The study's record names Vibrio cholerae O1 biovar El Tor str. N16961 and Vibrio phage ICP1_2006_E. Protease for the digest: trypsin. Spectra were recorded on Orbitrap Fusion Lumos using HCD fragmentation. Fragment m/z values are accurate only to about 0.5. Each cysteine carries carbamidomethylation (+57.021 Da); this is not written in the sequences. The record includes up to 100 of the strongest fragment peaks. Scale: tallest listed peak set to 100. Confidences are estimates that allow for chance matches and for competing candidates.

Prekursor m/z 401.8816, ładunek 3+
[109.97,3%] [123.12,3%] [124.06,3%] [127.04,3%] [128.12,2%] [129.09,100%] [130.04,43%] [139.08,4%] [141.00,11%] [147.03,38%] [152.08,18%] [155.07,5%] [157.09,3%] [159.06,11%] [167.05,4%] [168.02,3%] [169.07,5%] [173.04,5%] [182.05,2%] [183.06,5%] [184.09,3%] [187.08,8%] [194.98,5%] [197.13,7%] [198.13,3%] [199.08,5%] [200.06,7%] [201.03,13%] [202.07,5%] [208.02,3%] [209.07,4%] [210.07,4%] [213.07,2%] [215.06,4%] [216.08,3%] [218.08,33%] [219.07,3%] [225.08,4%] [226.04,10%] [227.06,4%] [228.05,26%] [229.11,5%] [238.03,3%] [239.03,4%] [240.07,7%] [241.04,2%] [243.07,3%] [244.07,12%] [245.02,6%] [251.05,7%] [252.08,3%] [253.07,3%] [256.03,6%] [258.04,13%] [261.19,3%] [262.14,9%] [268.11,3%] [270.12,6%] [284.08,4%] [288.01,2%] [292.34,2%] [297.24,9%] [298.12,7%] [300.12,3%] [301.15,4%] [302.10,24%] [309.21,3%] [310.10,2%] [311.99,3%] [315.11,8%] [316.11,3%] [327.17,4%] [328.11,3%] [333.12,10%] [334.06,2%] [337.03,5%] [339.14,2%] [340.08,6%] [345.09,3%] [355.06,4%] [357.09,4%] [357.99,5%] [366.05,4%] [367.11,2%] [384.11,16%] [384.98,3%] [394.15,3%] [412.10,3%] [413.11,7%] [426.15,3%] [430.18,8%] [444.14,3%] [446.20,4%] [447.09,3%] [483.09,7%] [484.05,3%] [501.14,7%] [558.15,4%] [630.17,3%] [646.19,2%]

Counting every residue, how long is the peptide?
A total of 11 residues.

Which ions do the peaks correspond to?
y1 (147.03), y2 (218.08), y3 (333.12), y4 (446.20), b4 (430.18), y1-H2O (129.09), y2-NH3 (201.03), y8+++ or b3-H2O (297.24)

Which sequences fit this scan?
- KGEDKAEIDAK 99%

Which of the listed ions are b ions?
b4.

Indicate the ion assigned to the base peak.
m/z 129.09 = y1-H2O; the last residue (K), charge 1+ after loss of water.

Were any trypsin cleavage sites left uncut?
2 left uncut: after K1 and K5.